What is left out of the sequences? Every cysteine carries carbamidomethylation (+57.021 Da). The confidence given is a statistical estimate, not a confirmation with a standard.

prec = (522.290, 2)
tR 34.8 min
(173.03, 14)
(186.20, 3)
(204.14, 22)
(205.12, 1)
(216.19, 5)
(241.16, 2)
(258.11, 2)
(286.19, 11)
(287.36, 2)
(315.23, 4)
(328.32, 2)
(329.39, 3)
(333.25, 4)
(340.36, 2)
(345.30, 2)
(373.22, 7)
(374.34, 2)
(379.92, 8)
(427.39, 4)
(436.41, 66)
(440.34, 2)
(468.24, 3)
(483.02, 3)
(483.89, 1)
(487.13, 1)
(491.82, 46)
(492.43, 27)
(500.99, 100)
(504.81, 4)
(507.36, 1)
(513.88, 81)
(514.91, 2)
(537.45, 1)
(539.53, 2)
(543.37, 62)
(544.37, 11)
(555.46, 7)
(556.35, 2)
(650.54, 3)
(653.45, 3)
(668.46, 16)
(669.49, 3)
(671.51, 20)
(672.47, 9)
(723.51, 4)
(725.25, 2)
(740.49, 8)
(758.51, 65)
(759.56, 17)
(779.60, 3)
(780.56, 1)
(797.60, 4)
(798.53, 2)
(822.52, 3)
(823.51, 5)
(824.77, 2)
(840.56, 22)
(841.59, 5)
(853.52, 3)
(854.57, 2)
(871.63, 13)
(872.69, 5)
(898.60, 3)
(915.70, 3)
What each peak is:
y8++ 436.41
y7 758.51
y5 543.37
y2 204.14
b7 840.56
y6 671.51
y7 isotope 759.56
b1 173.03
y8 871.63
b2 286.19
y5 isotope 544.37
y6 isotope 672.47
y7++ 379.92
y7-H2O 740.49
b3 373.22
b7 isotope 841.59
y8 isotope 872.69
b7-NH3 823.51
y3-H2O 315.23
y3 333.25
y8-H2O 853.52
y2-H2O 186.20
y6-H2O 653.45
b7-H2O 822.52
b3 isotope 374.34
Suggested sequence: [Carbamyl]-EISKPIEGK (0.90)
Intensity explained: 53%
Cleavages seen: 6 of 8
Neutral mass: 1042.565 Da
Order not fixed by the main ion series: P5-I6, G8-K9

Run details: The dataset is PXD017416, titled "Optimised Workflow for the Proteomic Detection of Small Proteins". Organism(s): Bacillus subtilis subsp. subtilis str. 168. The sample: strain: 168 trp+; material: cells; extract: Lys-C digest; method: LTQ Orbitrap Elite, CID. The fragments were produced by CID. Fragment masses are of low resolution, good to about 0.5 m/z.